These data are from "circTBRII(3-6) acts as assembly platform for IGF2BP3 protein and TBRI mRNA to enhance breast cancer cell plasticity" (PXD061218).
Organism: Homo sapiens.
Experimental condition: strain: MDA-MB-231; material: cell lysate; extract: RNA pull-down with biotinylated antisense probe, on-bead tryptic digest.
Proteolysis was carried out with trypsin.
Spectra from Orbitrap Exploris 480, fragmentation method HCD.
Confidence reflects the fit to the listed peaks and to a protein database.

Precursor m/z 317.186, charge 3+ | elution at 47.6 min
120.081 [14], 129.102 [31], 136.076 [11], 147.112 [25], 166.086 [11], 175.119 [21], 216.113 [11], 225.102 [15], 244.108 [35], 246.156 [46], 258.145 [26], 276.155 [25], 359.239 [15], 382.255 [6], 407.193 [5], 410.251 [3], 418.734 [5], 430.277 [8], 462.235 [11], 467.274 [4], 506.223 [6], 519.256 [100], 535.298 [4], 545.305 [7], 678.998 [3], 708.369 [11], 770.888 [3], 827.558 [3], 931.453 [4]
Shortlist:
1) IKYDAIAR: 0.99
Modifications: none
Share of listed intensity explained: 28%
From protein: SNW domain-containing protein 1 (SNW1, Q13573)
Neutral mass: 948.536 Da
Residues the ladder does not order: none
Peak identities:
mz,ion
246.156,y2
175.119,y1
359.239,y3
136.076,Imm-Y
708.369,y6
430.277,y4
545.305,y5
407.193,int KYD
418.734,y7++